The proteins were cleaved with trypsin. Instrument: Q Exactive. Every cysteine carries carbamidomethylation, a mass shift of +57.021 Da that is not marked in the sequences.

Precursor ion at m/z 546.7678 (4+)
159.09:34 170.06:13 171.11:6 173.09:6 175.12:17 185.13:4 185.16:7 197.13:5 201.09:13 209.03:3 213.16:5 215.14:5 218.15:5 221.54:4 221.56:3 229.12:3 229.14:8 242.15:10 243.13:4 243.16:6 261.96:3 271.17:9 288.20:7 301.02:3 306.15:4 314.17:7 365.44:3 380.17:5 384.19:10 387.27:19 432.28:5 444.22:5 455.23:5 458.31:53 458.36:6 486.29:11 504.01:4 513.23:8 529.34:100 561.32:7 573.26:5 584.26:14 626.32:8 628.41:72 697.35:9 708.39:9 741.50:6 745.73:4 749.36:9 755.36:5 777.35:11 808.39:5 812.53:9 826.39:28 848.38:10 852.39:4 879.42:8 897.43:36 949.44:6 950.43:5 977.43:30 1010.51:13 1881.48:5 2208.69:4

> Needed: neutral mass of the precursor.
2183.042 Da [(m/z − 1.00728) × 4].

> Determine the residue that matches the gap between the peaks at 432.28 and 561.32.
Subtraction gives 129.04, which matches the residue mass of glutamate (E) (129.04).

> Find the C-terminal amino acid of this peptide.
Lysine (K)

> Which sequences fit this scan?
TARDEGFAELAEWFETLAK [99%]

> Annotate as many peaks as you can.
159.09 → Imm-W
173.09 → b2
218.15 → y2
380.17 → b7-H2O^2
432.28 → y4
444.22 → b4
561.32 → y5
573.26 → b5
708.39 → y6
749.36 → a7
777.35 → b7
848.38 → b8
949.44 → a9
977.43 → b9
Likely interfering peptide: APSAQELEAIVAAVLR/3 at m/z 546.64, with y1 175.12, y2 288.20, y3 387.27, b5 455.23, y4 458.31, y5 529.34, b6 584.26, y6 628.41, b7 697.35, y7 741.50, y8 812.53, b8 826.39, b9 897.43, b10 1010.51